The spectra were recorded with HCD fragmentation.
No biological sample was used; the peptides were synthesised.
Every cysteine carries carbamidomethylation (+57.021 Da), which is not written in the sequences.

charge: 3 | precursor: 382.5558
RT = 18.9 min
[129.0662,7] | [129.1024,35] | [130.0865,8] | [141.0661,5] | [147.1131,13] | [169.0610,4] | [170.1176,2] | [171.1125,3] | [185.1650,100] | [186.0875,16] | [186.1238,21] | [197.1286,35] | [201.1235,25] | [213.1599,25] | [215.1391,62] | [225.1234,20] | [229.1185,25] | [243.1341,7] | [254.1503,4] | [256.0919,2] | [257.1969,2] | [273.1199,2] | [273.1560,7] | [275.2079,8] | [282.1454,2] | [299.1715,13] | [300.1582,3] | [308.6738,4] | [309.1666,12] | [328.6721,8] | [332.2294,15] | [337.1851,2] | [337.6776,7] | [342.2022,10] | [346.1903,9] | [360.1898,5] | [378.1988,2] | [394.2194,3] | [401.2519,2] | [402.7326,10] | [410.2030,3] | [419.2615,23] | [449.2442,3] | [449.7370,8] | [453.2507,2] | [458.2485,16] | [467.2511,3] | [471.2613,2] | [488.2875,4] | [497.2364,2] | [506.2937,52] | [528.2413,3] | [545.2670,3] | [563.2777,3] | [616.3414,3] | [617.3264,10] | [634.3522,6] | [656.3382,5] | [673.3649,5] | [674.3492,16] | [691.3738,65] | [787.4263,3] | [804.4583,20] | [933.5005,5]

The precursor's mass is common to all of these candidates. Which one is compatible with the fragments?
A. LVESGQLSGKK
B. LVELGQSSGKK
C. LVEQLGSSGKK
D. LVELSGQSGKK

LVELGQSSGKK, choice B. Series b and y, matched ions: 10 for A, 14 for B, 11 for C and 12 for D.

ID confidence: 99%
What each peak is:
129.1024	y1-H2O
130.0865	y1-NH3
147.1131	y1
171.1125	internal LG
185.1650	a2
186.0875	internal GQ
186.1238	internal GK
201.1235	internal VE-CO
213.1599	b2
215.1391	internal EL-CO
225.1234	internal EL-H2O
229.1185	internal VE
243.1341	internal EL
257.1969	y2-H2O
273.1199	internal GQS
273.1560	internal SGK
275.2079	y2
282.1454	internal ELG-H2O
299.1715	internal LGQ
300.1582	internal ELG
308.6738	y6-H2O²⁺
309.1666	y6-NH3²⁺
332.2294	y3
337.1851	y7-H2O²⁺
337.6776	y7-NH3²⁺
342.2022	b3
346.1903	y7²⁺
360.1898	internal SSGK
394.2194	y8-NH3²⁺
401.2519	y4-H2O
402.7326	y8²⁺
419.2615	y4
458.2485	y9-H2O²⁺
467.2511	y9²⁺
488.2875	y5-H2O
506.2937	y5
616.3414	y6-H2O
617.3264	y6-NH3
634.3522	y6
673.3649	y7-H2O
674.3492	y7-NH3
691.3738	y7
787.4263	y8-NH3
804.4583	y8
933.5005	y9